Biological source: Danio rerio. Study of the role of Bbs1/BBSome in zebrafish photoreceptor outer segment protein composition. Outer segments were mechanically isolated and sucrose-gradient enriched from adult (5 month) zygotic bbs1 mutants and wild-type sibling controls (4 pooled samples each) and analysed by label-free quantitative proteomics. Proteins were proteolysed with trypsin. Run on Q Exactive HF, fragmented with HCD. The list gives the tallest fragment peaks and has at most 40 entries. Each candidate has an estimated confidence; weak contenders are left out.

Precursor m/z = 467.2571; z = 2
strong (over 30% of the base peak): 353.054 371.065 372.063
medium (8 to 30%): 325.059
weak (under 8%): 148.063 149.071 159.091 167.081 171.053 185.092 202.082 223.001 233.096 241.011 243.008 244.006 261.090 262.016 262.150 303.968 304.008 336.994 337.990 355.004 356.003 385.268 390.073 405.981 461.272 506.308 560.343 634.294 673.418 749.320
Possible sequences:
#1 EMLVSNLK, 90%
Formula: C40H72N10O13S
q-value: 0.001
Protein match: Aspartate aminotransferase, mitochondrial (got2a, Q7SYK7)
Location: 354-361
Observed mass: 932.500 Da
Stretches of unproven order: E1-M2, S5-K8
What each peak is: 461.27 -> y4+ | 560.34 -> y5+ | 673.42 -> y6+ | 261.09 -> b2+ | 233.10 -> a2+